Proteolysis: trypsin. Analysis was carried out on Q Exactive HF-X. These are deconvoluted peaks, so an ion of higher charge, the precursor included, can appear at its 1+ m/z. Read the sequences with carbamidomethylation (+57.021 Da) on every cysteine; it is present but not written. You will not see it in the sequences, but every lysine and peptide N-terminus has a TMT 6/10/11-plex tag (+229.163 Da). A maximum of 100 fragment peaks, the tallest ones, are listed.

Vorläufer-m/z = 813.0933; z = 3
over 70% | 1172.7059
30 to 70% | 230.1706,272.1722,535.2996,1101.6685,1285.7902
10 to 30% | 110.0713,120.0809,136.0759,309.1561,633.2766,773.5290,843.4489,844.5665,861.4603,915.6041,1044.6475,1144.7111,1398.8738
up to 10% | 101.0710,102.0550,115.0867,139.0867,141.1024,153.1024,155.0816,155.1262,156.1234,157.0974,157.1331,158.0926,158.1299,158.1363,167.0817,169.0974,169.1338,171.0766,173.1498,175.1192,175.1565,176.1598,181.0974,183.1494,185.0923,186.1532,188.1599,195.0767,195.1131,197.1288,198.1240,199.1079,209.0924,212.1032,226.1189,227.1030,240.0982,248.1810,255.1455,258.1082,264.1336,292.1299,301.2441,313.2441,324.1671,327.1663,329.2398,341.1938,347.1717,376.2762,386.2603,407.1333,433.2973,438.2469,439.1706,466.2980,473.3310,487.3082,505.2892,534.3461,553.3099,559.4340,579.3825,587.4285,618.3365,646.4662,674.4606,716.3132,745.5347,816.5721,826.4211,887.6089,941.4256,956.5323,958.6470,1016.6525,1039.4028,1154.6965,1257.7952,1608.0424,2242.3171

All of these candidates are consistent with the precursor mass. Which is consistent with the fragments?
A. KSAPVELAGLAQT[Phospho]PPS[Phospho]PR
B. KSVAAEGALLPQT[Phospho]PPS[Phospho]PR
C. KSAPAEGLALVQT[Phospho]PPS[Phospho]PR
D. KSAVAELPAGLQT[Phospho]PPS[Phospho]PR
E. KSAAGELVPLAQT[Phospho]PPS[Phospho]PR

The answer is B.

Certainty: 99%
Labelled peaks: {"1172.71": "b8", "1101.67": "b7", "1285.79": "b9", "230.17": "whole tag", "272.17": "y2", "535.30": "y5-H3PO4", "1144.71": "a8", "1044.65": "b6", "844.57": "b4", "633.28": "y5", "915.60": "b5", "773.53": "b3", "1398.87": "b10", "341.19": "y3-H3PO4", "745.53": "a3", "175.12": "y1", "226.12": "internal PQ", "941.43": "y8-H3PO4", "1257.80": "a9", "674.46": "b2", "1016.65": "a6", "102.06": "E immonium", "438.25": "y4-H3PO4", "101.07": "Q immonium", "587.43": "b1", "407.13": "internal PQT[Phospho]", "439.17": "y3", "816.57": "a4", "887.61": "a5", "195.11": "internal PP", "255.15": "y2-NH3", "198.12": "internal PQ-CO", "258.11": "internal AEG", "559.43": "a1", "716.31": "y6-H3PO4", "1039.40": "y8", "158.09": "y1-NH3", "240.10": "internal AEG-H2O", "646.47": "a2", "1154.70": "b8-H2O"}